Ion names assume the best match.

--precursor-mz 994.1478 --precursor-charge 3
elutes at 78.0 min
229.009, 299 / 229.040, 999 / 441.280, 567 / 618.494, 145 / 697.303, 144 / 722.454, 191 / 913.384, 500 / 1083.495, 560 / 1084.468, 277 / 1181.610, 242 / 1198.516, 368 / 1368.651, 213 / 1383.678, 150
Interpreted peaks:
  697.30 y5
  913.38 y7
  1083.50 y9
  1198.52 y10
  441.28 b4
  722.45 b7
  1181.61 b12
Rank 1: [Carbamidomethyl]-KGVVPLAGTDGETTTQGLDGLSERC[Carbamidomethyl]AQY
Match probability: 30%
Other candidates: K[Carbamidomethyl]GVVPLAGTDGETTTQGLDGLSERC[Carbamidomethyl]AQY (5%); another sequence or form (65%)

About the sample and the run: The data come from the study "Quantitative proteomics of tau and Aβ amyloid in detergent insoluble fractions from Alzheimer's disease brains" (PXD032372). The sample originates from Homo sapiens. Protease used: Lys-N. How were the spectra acquired? On Orbitrap Eclipse, using HCD.